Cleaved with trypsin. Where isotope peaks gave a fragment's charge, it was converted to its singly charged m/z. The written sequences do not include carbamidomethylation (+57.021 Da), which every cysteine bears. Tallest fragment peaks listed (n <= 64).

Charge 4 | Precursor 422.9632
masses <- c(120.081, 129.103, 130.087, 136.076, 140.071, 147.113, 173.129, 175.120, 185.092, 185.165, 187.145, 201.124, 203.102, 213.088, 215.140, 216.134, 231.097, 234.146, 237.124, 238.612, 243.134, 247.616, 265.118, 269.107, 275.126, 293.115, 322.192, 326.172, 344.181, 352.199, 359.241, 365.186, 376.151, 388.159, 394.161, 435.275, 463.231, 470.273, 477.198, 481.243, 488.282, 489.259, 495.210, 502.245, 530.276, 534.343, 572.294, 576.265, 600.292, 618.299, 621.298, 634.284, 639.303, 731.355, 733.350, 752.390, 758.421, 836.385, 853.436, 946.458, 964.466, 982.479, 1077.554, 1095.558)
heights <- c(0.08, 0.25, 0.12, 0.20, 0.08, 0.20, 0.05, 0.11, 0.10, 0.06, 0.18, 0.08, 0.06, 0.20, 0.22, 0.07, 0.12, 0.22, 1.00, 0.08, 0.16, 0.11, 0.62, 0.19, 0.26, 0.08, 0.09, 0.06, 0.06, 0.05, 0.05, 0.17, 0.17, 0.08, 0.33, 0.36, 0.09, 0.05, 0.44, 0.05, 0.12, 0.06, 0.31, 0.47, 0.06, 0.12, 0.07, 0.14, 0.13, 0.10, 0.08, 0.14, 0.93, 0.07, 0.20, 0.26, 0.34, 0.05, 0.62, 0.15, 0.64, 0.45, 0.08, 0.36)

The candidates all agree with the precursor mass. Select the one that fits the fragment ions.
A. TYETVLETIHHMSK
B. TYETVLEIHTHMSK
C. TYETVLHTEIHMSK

Pick A, TYETVLETIHHMSK. Matched b and y ions per candidate: 12 for A, 10 for B and 9 for C.

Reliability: 99%
Marked peaks:
237.124  a2+
639.303  y5+
964.466  y8-H2O+
265.118  b2+
853.436  y7+
502.245  y4+
982.479  y8+
477.198  b4-H2O+
1095.558  y9+
394.161  b3+
495.210  b4+
275.126  internal HH
752.390  y6+
129.103  y1-H2O+
215.140  internal TI
234.146  y2+
213.088  internal ET-H2O
147.113  y1+
136.076  Y immonium
269.107  internal HM
187.145  internal TI-CO
365.186  y3+
376.151  b3-H2O+
243.134  internal LE
576.265  b5-H2O+
130.087  y1-NH3+
231.097  internal ET
293.115  internal YE
201.124  internal TV
621.298  y5-H2O+
1077.554  y9-H2O+
216.134  y2-H2O+
344.181  internal LET
326.172  internal LET-H2O
489.259  internal TIHH
203.102  internal ET-CO
173.129  internal TV-CO
352.199  internal TIH
481.243  internal ETIH